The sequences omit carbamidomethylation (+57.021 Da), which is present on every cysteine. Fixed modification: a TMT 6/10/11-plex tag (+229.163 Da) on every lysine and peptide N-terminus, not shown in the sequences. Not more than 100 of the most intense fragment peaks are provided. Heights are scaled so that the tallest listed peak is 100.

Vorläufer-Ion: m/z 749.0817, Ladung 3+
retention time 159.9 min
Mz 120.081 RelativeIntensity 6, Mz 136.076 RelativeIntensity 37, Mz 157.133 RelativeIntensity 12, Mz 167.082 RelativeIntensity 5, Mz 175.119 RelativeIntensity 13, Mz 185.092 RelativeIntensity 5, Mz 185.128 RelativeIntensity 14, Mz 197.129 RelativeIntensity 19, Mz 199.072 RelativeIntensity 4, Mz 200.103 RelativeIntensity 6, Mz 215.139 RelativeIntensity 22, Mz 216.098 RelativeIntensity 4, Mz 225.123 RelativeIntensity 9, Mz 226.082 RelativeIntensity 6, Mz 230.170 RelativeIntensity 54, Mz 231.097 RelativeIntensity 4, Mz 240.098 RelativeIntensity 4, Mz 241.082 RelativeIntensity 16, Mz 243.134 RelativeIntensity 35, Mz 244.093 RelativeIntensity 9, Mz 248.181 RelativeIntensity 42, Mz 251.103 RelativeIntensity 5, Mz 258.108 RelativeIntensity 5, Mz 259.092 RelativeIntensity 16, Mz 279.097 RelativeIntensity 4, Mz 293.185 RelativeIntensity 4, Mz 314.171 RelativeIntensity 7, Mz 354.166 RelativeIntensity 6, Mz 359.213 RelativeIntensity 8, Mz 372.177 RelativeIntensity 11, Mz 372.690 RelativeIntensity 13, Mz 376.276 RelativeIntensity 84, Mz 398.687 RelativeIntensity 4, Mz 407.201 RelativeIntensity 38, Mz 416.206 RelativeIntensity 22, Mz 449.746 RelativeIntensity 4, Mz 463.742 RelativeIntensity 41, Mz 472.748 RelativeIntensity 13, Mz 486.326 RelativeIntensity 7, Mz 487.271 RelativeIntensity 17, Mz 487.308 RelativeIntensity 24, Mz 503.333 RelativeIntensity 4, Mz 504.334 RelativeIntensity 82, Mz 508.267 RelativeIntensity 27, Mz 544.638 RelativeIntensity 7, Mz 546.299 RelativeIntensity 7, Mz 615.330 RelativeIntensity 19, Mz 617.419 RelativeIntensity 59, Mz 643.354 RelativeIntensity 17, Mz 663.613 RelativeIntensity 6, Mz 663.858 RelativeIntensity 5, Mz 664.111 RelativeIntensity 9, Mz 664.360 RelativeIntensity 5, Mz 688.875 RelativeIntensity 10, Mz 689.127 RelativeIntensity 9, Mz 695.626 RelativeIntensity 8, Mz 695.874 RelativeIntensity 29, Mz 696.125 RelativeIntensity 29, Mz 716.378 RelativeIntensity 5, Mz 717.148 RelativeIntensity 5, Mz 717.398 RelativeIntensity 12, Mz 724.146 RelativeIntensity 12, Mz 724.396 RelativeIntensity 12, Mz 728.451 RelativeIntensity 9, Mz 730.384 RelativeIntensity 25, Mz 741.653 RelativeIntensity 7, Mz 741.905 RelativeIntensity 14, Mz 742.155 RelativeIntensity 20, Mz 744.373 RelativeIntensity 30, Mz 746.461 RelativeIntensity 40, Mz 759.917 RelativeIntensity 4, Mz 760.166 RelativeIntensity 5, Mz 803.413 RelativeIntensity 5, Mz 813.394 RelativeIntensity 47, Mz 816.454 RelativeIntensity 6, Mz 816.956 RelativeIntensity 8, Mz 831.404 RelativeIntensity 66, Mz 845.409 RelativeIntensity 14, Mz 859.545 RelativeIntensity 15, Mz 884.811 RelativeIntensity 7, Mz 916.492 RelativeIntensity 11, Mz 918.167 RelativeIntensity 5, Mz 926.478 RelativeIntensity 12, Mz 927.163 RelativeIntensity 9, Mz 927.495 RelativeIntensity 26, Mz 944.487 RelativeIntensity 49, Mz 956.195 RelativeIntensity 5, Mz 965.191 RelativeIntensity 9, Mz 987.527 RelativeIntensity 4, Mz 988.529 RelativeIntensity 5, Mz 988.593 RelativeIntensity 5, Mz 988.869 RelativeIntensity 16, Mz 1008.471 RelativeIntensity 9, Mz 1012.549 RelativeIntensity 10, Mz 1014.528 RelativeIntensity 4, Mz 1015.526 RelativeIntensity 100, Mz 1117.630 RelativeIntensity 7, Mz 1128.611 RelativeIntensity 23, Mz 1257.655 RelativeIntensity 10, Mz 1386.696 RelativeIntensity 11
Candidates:
  EQQESLALEELELQK, probability 99%
Chemical formula: C92[13C]8H167N21[15N]2O34 | Backbone bonds with an ion: 14 of 14 | Neutral mass: 2244.223 Da | Residues whose order the peaks leave open: none
Peaks accounted for: y1 376.276; y2 504.334; y3 617.419; y4 746.461; y5 859.545; y6 988.593; y7 1117.630; b1 359.213; b2 487.271; b3 615.330; b4 744.373; b5 831.404; b6 944.487; b7 1015.526; b8 1128.611; b9 1257.655; b10 1386.696; y2-H2O 486.326; y2-NH3 487.308; y4-H2O 728.451; b5-H2O 813.394; b6-H2O 926.478; a4 716.378; a5 803.413; a6 916.492; a7 987.527; int. LA-CO 157.133; int. LA 185.128; int. LE-CO 215.139; int. LE-H2O 225.123; int. EE-CO 231.097; int. QE-H2O 240.098; int. EE-H2O 241.082; int. LE 243.134; int. QE 258.108; int. EE 259.092; int. ALE 314.171; int. LEE-H2O 354.166; int. LEE 372.177; whole tag 230.170

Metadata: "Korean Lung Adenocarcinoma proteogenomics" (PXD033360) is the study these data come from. Biological source: Homo sapiens. Sample details: material: lung tissue; clinical group: never-smoker lung adenocarcinoma without EGFR or ALK alteration; extract: tryptic peptides, high-pH reversed-phase fraction, global proteome; fraction: 16. Protease used: trypsin. The measurements used Q Exactive as the mass spectrometer and HCD for fragmentation.